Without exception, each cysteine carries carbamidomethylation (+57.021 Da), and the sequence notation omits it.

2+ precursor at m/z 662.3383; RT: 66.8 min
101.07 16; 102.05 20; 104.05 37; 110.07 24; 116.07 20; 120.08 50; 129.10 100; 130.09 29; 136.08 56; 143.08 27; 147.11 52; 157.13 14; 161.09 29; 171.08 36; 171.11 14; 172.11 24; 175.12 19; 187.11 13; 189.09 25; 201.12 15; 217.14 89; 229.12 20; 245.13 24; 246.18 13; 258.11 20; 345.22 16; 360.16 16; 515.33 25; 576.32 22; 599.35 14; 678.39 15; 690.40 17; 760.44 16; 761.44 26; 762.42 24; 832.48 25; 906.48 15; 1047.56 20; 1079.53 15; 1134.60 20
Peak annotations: 147.11 [y_1]; 1079.53 [y_10]; 245.13 [b_2]; 360.16 [b_3]; 129.10 [y_1-18]; 130.09 [y_1-17]; 201.12 [y_2-17]; 599.35 [y_6-64]; 217.14 [a_2]; 104.05 [M immonium]
Putative IDs:
- MLDTTVALM(ox)NAK: 0.90
Formula: C55H98N14O19S2; Monoisotopic mass: 1322.6574 Da; Error: +3.5 ppm; Cleavages seen: 3 of 11; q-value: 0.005; Observed mass: 1322.662 Da; Stretches of unproven order: M1-L2, T4-A11

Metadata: Cleaved with trypsin. Which instrument and fragmentation? Q Exactive Plus and HCD.